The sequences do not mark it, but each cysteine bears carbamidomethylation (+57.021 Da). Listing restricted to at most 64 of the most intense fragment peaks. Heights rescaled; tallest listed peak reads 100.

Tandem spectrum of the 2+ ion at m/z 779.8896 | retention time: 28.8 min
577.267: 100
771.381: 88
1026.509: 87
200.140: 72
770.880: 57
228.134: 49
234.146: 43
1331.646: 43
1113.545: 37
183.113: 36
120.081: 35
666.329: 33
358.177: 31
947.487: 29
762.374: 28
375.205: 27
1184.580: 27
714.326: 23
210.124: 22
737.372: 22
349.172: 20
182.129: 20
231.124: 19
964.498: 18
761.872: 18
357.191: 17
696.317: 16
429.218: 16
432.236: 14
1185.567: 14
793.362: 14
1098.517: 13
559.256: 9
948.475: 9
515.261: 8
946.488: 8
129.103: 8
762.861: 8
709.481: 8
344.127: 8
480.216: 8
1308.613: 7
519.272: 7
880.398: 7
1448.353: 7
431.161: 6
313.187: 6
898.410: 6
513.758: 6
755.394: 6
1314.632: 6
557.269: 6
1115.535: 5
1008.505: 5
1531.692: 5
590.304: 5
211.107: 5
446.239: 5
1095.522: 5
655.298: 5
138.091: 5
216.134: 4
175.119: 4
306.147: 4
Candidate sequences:
* QVFASPSKHPMDSK	high
PTMs: none | Precursor error: +2.4 ppm | Matched intensity: 75% | Residues the ladder does not order: Q1-V2, P6-K8, S13-K14
Identified fragments:
234.146  y2
349.172  y3
480.216  y4
577.267  y5
714.326  y6
1026.509  y9
513.758  y9(2+)
1113.545  y10
557.269  y10(2+)
1184.580  y11
1331.646  y12
666.329  y12(2+)
228.134  b2
375.205  b3
446.239  b4
129.103  y1-H2O
216.134  y2-H2O
559.256  y5-H2O
696.317  y6-H2O
1008.505  y9-H2O
1095.522  y10-H2O
1314.632  y12-NH3
210.124  b2-H2O
211.107  b2-NH3
357.191  b3-H2O
358.177  b3-NH3
429.218  b4-NH3
515.261  b5-H2O
964.498  b9-H2O
1308.613  b12-NH3
200.140  a2
770.880  precursor-H2O(2+)
771.381  precursor-NH3(2+)
306.147  internal-FAS
313.187  internal-PSK
344.127  internal-PMD
431.161  internal-PMDS
120.081  Imm-F

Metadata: The analysed material came from Homo sapiens. Fragment ions were generated by HCD.